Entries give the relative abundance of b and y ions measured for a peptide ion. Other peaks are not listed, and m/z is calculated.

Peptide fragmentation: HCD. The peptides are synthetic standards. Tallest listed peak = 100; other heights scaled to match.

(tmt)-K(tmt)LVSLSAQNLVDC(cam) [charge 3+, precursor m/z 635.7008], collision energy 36
179.048 53 y1
294.075 53 y2
393.144 3 y3
400.294 6 b3++
443.810 9 b4++
500.352 12 b5++
543.868 30 b6++
579.387 28 b7++
643.416 75 b8++
700.437 100 b9++
756.979 20 b10++
799.581 4 b3
864.027 3 b12++
999.697 2 b5
1086.729 3 b6

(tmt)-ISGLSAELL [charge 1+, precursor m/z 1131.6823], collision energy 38
245.186 5 y2
343.254 85 b1
430.286 51 b2
487.308 100 b3
600.392 77 b4
687.424 82 b5
702.403 23 y7
758.461 46 b6
887.504 64 b7
1000.588 12 b8

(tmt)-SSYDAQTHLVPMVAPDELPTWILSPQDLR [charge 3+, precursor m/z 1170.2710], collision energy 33
175.119 3 y1
288.203 15 y2
560.267 98 b8++
616.809 100 b9++
628.341 8 y5
663.364 1 y11++
666.343 95 b10++
682.325 12 b4
714.870 4 b11++
715.373 10 y6
753.362 3 b5
780.390 12 b12++
828.457 8 y7
829.924 10 b13++
865.443 16 b14++
881.420 9 b6
890.467 1 y15++
941.541 6 y8
971.483 2 b16++
982.468 18 b7
1036.004 4 b17++
1089.567 1 y19++
1092.546 5 b18++
1119.527 8 b8
1127.621 2 y9
1139.101 1 y20++
1228.668 1 y10
1232.611 8 b9
1325.721 18 y11
1331.679 14 b10
1438.805 2 y12
1567.848 2 y13
1779.928 6 y15
1850.965 2 y16